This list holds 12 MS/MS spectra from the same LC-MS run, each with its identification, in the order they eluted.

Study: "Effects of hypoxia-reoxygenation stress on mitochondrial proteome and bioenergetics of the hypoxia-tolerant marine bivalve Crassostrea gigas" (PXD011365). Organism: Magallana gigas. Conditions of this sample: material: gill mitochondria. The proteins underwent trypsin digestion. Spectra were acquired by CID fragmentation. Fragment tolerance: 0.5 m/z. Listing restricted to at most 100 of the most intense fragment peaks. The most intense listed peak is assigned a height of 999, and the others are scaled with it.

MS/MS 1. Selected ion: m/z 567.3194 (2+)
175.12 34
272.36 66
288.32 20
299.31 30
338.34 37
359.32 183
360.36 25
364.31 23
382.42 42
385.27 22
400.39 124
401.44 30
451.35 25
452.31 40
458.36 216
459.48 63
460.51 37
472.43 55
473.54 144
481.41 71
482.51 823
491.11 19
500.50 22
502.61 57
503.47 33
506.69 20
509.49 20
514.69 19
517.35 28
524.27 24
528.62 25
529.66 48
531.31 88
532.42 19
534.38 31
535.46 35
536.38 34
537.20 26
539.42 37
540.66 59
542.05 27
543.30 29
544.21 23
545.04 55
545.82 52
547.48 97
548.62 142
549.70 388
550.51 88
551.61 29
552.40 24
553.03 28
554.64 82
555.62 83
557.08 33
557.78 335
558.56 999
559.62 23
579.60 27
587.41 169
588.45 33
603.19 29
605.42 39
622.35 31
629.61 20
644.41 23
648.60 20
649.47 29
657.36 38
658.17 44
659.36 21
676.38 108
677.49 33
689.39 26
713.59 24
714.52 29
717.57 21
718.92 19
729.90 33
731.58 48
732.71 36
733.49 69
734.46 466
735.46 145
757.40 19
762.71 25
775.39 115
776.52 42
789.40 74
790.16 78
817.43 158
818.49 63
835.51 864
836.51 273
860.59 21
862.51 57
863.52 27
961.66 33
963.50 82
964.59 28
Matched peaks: [(175.12, "y1"), (272.36, "y2"), (299.31, "b3"), (359.32, "y3"), (360.36, "y3+i"), (400.39, "b4"), (401.44, "b4+i"), (458.36, "y4"), (459.48, "y4+i"), (473.54, "y8-18^2"), (482.51, "y8^2"), (547.48, "b5"), (558.56, "parent-18^2"), (587.41, "y5"), (588.45, "y5+i"), (676.38, "b6"), (677.49, "b6+i"), (734.46, "y6"), (735.46, "y6+i"), (775.39, "b7"), (776.52, "b7+i"), (817.43, "y7-18"), (835.51, "y7"), (836.51, "y7+i"), (862.51, "b8"), (863.52, "b8+i"), (963.50, "y8"), (964.59, "y8+i")]
Call: GIKTFEVSPR
Chance of being right: 99%
Modifications: none; Share of listed intensity explained: 62%

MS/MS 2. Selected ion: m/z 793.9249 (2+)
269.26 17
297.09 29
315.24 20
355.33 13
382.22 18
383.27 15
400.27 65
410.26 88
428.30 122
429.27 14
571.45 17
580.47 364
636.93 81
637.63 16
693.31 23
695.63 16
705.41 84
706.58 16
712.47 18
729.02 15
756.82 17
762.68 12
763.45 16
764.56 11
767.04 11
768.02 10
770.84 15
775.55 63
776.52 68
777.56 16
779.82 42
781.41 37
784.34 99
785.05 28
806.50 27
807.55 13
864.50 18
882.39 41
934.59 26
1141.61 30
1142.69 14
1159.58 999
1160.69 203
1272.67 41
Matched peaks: [(297.09, "b4-18"), (400.27, "a5"), (410.26, "b5-18"), (428.30, "b5"), (429.27, "b5+i"), (580.47, "y11^2"), (636.93, "y12^2"), (693.31, "y13^2"), (705.41, "y7"), (706.58, "y7+i"), (763.45, "b8-18"), (781.41, "b8"), (785.05, "parent-18^2"), (806.50, "y8"), (807.55, "y8+i"), (864.50, "b9-18"), (882.39, "b9"), (934.59, "y9"), (1141.61, "y11-18"), (1159.58, "y11"), (1160.69, "y11+i"), (1272.67, "y12")]
Call: GGSIIPQQTPSTTTAK
Chance of being right: 90%
Modifications: none; Share of listed intensity explained: 81%

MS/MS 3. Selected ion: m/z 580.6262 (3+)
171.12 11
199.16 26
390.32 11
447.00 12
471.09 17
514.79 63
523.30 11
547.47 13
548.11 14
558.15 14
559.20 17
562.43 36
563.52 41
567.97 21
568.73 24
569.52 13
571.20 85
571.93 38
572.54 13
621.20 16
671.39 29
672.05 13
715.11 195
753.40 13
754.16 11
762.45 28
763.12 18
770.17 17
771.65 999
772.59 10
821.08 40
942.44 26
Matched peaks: [(199.16, "b2"), (514.79, "y12^3"), (563.52, "y8^2"), (671.39, "y10^2"), (715.11, "y11^2"), (762.45, "y12-18^2"), (771.65, "y12^2"), (821.08, "y13^2")]
Call: VVLSTDEHEYTKYR
Chance of being right: 90%
Modifications: none; Share of listed intensity explained: 75%

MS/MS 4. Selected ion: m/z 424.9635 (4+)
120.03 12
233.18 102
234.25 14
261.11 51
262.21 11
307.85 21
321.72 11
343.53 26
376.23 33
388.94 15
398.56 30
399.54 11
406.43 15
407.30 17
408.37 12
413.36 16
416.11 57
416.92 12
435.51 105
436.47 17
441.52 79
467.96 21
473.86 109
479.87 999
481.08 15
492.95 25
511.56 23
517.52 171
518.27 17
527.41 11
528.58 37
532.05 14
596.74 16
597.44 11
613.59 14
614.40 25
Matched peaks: [(233.18, "a2"), (261.11, "b2"), (307.85, "y5^2"), (376.23, "b3"), (441.52, "y12^3"), (473.86, "y13-18^3"), (479.87, "y13^3"), (492.95, "y9^2"), (517.52, "y14^3"), (528.58, "y10^2"), (614.40, "y5")]
Call: FIDEHAISVASQDHK
Chance of being right: 99%
Modifications: none; Share of listed intensity explained: 76%

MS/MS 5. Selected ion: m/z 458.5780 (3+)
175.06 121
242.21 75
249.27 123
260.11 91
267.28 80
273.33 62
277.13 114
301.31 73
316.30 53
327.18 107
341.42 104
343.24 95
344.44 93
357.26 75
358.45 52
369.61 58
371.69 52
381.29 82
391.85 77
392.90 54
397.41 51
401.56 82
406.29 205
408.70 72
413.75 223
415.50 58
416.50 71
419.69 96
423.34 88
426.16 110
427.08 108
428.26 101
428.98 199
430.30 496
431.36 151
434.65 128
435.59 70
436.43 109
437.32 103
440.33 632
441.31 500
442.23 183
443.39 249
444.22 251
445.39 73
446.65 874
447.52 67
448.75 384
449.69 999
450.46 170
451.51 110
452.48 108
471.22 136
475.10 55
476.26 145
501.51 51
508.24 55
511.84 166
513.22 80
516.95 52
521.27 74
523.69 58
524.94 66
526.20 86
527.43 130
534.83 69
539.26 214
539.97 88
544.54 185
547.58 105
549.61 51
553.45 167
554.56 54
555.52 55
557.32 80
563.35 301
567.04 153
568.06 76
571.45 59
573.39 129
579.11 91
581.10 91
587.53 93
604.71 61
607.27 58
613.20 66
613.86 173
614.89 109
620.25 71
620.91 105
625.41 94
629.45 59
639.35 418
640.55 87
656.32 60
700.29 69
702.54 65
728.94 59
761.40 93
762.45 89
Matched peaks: [(175.06, "y1"), (242.21, "b2"), (343.24, "b3"), (406.29, "b7^2"), (449.69, "b8^2"), (471.22, "b4"), (476.26, "y4"), (563.35, "y5"), (567.04, "y10^2"), (625.41, "b6")]
Call: IQTQPGWSSTLR
Chance of being right: 90%
Modifications: none; Share of listed intensity explained: 17%

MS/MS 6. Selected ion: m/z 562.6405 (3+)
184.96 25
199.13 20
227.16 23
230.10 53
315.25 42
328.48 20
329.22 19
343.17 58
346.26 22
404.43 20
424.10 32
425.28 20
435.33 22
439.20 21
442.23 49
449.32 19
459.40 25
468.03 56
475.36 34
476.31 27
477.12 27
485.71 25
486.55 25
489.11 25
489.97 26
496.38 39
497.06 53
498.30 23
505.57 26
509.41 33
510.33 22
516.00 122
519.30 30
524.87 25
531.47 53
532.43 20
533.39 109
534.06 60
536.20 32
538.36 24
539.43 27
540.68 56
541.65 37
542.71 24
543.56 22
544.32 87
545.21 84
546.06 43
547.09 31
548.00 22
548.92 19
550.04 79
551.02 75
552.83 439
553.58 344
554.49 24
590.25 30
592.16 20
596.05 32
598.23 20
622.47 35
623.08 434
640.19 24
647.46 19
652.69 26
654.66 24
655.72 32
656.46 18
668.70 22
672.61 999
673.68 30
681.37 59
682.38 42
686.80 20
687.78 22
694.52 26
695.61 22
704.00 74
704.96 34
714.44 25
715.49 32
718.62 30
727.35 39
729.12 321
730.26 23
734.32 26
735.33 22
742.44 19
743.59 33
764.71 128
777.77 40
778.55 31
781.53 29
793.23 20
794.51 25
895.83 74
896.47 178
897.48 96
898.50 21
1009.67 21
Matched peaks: [(230.10, "b3"), (343.17, "b4"), (442.23, "b5"), (516.00, "y9^2"), (533.39, "b11^2"), (623.08, "y11^2"), (672.61, "y12^2"), (729.12, "y13^2"), (764.71, "y14^2")]
Call: TGAIVDVPVGREM[Oxidation]LGR
Chance of being right: 99%
Modifications: oxidation on M13; Share of listed intensity explained: 37%

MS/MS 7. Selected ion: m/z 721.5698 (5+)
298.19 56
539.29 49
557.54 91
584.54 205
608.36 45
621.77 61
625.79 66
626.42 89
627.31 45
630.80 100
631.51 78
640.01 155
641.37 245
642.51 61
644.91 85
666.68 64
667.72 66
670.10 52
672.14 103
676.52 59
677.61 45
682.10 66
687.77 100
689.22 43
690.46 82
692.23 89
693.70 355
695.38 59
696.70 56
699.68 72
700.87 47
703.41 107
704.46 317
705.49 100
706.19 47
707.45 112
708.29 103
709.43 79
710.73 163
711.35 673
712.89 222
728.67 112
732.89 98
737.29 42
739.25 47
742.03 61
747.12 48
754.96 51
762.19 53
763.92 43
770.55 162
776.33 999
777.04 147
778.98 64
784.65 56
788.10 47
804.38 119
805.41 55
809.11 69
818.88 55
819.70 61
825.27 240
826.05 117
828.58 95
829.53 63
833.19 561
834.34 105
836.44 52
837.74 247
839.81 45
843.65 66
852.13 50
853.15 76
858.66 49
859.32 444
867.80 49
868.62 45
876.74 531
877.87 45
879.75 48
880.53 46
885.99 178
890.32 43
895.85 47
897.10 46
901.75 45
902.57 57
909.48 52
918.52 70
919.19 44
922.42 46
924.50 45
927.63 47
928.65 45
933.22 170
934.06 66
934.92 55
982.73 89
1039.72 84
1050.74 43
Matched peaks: [(584.54, "y6 or y17^3"), (640.01, "b11^2"), (641.37, "y7"), (642.51, "y7+i"), (693.70, "y20^3"), (711.35, "a7"), (776.33, "y22^3"), (804.38, "y8"), (805.41, "y8+i"), (825.27, "y23^3"), (902.57, "b8"), (1039.72, "y20^2")]
Call: EKPTPEGYQTFFTPTEVGPHKVEVTYGGSPVPK
Chance of being right: 90%
Modifications: none; Share of listed intensity explained: 29%

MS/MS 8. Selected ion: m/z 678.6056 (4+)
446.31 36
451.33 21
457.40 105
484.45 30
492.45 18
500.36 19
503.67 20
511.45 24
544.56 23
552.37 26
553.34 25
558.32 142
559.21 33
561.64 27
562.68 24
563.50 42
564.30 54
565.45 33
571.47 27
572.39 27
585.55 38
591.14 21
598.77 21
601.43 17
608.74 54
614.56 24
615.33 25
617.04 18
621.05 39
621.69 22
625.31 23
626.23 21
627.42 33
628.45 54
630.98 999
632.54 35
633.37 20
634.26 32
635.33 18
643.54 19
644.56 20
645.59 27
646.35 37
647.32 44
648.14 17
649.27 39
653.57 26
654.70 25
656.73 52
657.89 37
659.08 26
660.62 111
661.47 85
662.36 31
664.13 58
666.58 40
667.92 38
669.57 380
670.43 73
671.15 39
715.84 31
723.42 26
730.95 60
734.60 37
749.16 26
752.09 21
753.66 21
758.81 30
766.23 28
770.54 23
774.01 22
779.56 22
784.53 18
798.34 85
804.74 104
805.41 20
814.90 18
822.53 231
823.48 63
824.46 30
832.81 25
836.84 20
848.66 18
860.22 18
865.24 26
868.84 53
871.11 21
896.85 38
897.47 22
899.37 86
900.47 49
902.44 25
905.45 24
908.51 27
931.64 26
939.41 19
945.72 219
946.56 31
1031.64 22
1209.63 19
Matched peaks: [(511.45, "b5"), (630.98, "y18^3"), (723.42, "b7"), (798.34, "b15^2"), (804.74, "y15^2"), (822.53, "b8"), (823.48, "b8+i"), (945.72, "y18^2")]
Call: KPLTAPDVPGQFNMVVAATDSGRPSR
Chance of being right: 99%
Modifications: none; Share of listed intensity explained: 34%

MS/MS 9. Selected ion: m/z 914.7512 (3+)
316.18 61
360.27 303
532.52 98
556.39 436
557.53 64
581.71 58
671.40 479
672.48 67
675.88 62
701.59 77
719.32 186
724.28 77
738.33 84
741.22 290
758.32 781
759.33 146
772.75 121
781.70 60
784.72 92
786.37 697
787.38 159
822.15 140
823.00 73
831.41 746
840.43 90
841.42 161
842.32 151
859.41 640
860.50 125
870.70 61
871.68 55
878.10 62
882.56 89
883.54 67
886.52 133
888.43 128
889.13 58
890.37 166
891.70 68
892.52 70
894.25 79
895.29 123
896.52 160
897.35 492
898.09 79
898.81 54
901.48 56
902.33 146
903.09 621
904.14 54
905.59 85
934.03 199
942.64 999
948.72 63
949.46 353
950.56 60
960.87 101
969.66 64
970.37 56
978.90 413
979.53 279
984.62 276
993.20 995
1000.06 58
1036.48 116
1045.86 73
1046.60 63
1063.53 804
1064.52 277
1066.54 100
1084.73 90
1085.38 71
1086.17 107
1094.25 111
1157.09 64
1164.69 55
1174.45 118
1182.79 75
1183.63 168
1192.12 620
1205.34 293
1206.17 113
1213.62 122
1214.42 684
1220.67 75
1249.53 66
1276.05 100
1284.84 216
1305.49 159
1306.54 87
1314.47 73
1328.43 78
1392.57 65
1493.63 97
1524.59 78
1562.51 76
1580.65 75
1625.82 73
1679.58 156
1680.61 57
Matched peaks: [(316.18, "b3"), (360.27, "y3"), (532.52, "y9^2"), (556.39, "y5"), (557.53, "y5+i"), (581.71, "y10^2"), (671.40, "y6"), (672.48, "y6+i"), (675.88, "y12^2"), (719.32, "y13^2"), (738.33, "b14-18^2"), (758.32, "b7"), (759.33, "b7+i"), (786.37, "y7"), (787.38, "y7+i"), (831.41, "b16-18^2 or a8"), (840.43, "b16^2"), (841.42, "b8-18"), (859.41, "b8"), (860.50, "b8+i"), (888.43, "b17-18^2"), (897.35, "b17^2"), (942.64, "y17^2"), (949.46, "y8"), (950.56, "y8+i"), (978.90, "b18^2"), (993.20, "y18^2"), (1036.48, "b19^2"), (1063.53, "y9"), (1064.52, "y9+i"), (1066.54, "y19^2"), (1094.25, "b20^2"), (1192.12, "b22^2"), (1214.42, "y22^2"), (1220.67, "b23^2"), (1249.53, "y11"), (1284.84, "b24^2"), (1305.49, "b12 or y24-18^2"), (1392.57, "b13"), (1493.63, "b14"), (1580.65, "b15")]
Call: NSNPPTFTPDSFSTSVNYDDPVGQR
Chance of being right: 99%
Modifications: none; Share of listed intensity explained: 65%

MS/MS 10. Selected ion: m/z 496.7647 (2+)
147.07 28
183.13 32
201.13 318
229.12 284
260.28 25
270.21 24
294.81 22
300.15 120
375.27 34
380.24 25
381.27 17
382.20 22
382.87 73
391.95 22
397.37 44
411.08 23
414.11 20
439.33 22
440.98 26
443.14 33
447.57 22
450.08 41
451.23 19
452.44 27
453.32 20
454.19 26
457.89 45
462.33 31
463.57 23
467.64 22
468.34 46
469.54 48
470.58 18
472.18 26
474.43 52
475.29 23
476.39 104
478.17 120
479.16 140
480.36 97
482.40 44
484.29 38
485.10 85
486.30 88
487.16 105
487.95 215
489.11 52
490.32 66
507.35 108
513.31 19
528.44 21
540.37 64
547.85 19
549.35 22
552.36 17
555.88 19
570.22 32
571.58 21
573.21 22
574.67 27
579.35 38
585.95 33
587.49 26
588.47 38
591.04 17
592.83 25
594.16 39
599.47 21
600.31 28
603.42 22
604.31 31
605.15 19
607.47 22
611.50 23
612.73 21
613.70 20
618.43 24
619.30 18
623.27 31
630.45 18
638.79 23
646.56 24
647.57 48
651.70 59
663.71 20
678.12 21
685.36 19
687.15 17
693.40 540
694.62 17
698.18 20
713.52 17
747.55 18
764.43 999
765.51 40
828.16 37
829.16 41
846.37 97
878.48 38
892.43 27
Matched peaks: [(147.07, "y1"), (201.13, "a2"), (229.12, "b2"), (300.15, "b3"), (375.27, "y3-18"), (486.30, "b4"), (487.95, "parent-18^2"), (490.32, "y4-17"), (507.35, "y4"), (600.31, "b5"), (693.40, "y5"), (764.43, "y6"), (765.51, "y6+i"), (846.37, "b7")]
Call: DLAWNFVK
Chance of being right: 99%
Modifications: none; Share of listed intensity explained: 50%

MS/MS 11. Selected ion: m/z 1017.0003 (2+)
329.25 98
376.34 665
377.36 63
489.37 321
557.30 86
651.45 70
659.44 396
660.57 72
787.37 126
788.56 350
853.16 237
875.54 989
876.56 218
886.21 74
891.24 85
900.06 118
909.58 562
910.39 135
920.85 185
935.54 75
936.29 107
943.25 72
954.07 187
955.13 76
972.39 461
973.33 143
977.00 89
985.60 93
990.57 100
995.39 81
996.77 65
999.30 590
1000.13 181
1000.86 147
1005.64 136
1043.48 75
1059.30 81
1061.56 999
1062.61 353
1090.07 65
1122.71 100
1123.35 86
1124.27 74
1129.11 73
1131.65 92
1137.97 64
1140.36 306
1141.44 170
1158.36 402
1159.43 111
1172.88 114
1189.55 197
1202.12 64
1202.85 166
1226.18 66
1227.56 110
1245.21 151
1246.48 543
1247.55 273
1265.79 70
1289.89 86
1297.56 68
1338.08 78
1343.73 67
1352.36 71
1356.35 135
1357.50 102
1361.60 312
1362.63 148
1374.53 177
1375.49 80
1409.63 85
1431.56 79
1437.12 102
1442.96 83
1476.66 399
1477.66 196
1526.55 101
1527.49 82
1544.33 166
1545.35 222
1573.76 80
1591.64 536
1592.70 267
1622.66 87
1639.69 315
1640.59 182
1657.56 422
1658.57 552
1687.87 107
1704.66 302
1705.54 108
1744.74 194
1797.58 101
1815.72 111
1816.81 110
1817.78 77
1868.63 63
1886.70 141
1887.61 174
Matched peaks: [(329.25, "b3"), (376.34, "y4"), (377.36, "y4+i"), (489.37, "y5"), (557.30, "b5"), (659.44, "y7"), (660.57, "y7+i"), (787.37, "b7"), (788.56, "y8"), (853.16, "y16^2"), (875.54, "y9"), (876.56, "y9+i"), (909.58, "y17^2"), (972.39, "b9"), (973.33, "b9+i"), (1043.48, "y10-18"), (1061.56, "y10"), (1062.61, "y10+i"), (1140.36, "b10-18"), (1158.36, "b10"), (1159.43, "b10+i"), (1189.55, "y11"), (1227.56, "b11-18"), (1246.48, "y12"), (1247.55, "y12+i"), (1343.73, "y13-18"), (1361.60, "y13"), (1362.63, "y13+i"), (1374.53, "b12"), (1375.49, "b12+i"), (1431.56, "b13"), (1476.66, "y14"), (1477.66, "y14+i"), (1526.55, "b14-18"), (1527.49, "b14-18+i"), (1573.76, "y15-18"), (1591.64, "y15"), (1592.70, "y15+i"), (1639.69, "b15-18"), (1640.59, "b15-18+i"), (1657.56, "b15"), (1704.66, "y16"), (1705.54, "y16+i"), (1744.74, "b16"), (1815.72, "b17"), (1816.81, "b17+i"), (1886.70, "b18"), (1887.61, "b18+i")]
Call: SQILDDDGQWSEGLISAAK
Chance of being right: 99%
Modifications: none; Share of listed intensity explained: 67%

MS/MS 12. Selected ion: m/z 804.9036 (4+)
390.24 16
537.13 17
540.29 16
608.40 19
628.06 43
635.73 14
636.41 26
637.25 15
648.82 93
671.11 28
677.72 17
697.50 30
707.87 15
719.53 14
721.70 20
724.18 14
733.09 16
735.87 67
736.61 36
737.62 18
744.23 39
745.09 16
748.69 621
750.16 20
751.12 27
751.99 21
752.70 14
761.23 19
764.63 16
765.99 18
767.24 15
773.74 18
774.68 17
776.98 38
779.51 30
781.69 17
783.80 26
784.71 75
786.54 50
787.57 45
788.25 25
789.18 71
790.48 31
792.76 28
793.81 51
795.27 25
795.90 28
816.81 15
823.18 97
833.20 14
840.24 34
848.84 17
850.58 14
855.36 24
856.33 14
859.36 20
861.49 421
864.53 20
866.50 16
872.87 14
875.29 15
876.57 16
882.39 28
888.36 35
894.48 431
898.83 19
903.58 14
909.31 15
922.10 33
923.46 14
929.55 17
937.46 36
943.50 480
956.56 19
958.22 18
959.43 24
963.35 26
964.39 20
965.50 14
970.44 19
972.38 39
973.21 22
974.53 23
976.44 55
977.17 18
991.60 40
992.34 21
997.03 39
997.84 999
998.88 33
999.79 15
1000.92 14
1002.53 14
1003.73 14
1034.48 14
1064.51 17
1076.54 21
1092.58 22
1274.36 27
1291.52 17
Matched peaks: [(636.41, "b5"), (648.82, "y16^3"), (736.61, "y6"), (737.62, "y6+i"), (823.18, "y20^3"), (861.49, "y21^3"), (894.48, "y22^3"), (922.10, "b15^2"), (943.50, "y23^3"), (997.84, "y24^3")]
Call: LIYFVDDM[Oxidation]NM[Oxidation]PEVDKYFTVQPHTLIR
Chance of being right: 99%
Modifications: oxidation on M8 and oxidation on M10; Share of listed intensity explained: 49%